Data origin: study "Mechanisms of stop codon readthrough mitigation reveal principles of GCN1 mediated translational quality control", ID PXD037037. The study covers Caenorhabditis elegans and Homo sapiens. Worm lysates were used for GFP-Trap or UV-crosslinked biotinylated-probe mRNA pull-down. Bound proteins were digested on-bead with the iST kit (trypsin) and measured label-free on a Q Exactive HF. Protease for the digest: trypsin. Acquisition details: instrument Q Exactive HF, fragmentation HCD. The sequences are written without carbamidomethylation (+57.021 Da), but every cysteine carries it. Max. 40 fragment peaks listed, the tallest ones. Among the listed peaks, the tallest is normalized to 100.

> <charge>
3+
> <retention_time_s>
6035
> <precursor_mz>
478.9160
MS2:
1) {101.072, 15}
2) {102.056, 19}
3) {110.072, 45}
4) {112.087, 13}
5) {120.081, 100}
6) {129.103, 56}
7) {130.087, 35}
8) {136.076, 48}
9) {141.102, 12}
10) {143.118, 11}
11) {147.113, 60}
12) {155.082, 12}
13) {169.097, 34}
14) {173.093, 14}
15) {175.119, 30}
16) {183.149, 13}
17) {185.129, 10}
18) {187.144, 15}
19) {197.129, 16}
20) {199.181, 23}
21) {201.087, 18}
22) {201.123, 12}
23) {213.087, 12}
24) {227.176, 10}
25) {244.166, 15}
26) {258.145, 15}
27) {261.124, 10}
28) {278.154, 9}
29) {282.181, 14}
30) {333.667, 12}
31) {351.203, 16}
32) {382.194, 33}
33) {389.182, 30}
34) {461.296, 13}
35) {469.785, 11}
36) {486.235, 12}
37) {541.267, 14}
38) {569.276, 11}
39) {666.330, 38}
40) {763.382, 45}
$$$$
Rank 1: AETSGLIPPYQMK
Reliability: high
Modifications: none; Chemical formula: C64H103N15O20S; Monoisotopic mass: 1433.7225 Da; Precursor mass error: +2.6 ppm; Intensity explained: 57%; From protein: Cytochrome b-c1 complex subunit 7 (CELE_T02H6.11, Q9N5E4); Taxon: Caenorhabditis elegans; Residues whose order the peaks leave open: A1-E2, T3-I7, Y10-Q11
Annotation: 147.11 = y1 | 278.15 = y2 | 569.28 = y4 | 666.33 = y5 | 333.67 = y5^2 | 763.38 = y6 | 382.19 = y6^2 | 201.09 = b2 | 129.10 = y1-18 | 130.09 = y1-17 | 261.12 = y2-17 | 389.18 = y3-17 | 541.27 = b6-18 | 173.09 = a2 | 199.18 = int(LI-28) | 227.18 = int(LI) | 258.15 = int(SGL) | 486.24 = int(PPYQ) | 101.07 = immonium Q | 102.06 = immonium E | 136.08 = immonium Y